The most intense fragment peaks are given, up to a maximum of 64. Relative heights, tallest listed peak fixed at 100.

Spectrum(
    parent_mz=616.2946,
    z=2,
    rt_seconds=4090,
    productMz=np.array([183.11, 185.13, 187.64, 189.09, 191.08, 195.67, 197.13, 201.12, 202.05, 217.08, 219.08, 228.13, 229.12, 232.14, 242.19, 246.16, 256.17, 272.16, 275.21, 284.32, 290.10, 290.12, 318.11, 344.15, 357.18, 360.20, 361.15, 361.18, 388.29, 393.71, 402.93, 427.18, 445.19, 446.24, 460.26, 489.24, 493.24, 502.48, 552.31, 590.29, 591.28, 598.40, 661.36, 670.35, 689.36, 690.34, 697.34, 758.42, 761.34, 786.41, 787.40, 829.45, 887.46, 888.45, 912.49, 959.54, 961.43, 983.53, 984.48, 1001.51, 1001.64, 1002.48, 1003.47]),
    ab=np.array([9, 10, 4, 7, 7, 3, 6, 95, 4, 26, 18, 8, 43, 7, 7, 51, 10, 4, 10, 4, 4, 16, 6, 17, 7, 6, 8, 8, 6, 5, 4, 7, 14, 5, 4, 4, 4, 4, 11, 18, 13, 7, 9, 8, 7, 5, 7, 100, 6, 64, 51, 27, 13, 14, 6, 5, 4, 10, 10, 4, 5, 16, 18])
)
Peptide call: DLDTPVTENAR as its M+1 isotope [70%]; else DLDTPVTEN(deam)AR [20%]
Deamidation and a 13C precursor both add about 1 Da.
Source protein: Threonine--tRNA ligase (thrS, Q8KAN0) | Position in protein: 55-65 | Observed mass: 1230.575 Da (M+1 peak)
Peak assignments, taking the likeliest candidate: 189.09 (internal DT-CO) | 197.13 (internal PV) | 201.12 (a2) | 217.08 (internal DT) | 229.12 (b2) | 246.16 (y2) | 344.15 (b3) | 360.20 (y3) | 393.71 (y7++) | 427.18 (b4-H2O) | 445.19 (b4) | 489.24 (y4) | 590.29 (y5) | 689.36 (y6) | 786.41 (y7) | 887.46 (y8) | 984.48 (y9-H2O) | 1002.48 (y9) | 1003.47 (y9 iso1)

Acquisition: The sample was taken from Chlorobaculum tepidum TLS. Peptides were generated by digestion with trypsin. MS2 fragmentation method: HCD.